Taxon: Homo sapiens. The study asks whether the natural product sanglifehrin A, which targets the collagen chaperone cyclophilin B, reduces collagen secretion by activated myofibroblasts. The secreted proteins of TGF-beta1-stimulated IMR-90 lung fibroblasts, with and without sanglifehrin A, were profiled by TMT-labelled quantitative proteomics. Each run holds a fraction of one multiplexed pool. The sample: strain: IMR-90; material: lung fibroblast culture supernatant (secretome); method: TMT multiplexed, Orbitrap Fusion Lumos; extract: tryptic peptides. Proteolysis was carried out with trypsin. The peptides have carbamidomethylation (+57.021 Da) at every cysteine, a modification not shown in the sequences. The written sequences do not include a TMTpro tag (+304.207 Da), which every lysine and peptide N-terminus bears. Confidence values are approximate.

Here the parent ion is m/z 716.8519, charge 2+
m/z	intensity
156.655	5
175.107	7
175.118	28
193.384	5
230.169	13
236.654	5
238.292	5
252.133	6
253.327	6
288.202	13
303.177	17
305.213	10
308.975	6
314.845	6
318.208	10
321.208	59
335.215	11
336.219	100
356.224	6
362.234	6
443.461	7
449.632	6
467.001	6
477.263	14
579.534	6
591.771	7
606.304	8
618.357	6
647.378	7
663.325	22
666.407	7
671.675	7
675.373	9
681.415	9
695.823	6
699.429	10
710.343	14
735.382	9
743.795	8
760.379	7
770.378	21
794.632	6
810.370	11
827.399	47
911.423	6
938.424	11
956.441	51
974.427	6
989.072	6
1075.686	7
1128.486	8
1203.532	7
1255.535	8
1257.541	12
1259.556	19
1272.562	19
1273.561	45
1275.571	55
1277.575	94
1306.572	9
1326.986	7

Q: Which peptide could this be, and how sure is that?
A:
1. GDEGPPGSEGAR	0.99

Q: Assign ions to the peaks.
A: 175.12: y1; 252.13: GPP internal; 303.18: y3; 305.21: intact tag; 362.23: b1; 477.26: b2; 606.30: b3; 663.33: b4; 760.38: b5; 770.38: y8; 810.37: y9-17; 827.40: y9; 938.42: y10-18; 956.44: y10

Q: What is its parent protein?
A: Collagen alpha-1(VI) chain (COL6A1, P12109), residues 479 to 490.

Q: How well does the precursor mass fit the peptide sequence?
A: Calculated m/z 716.8530 implies an error of -1.6 ppm.

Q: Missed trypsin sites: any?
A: Missed sites: 0.

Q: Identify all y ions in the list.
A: y1, y3, y8, y9 and y10.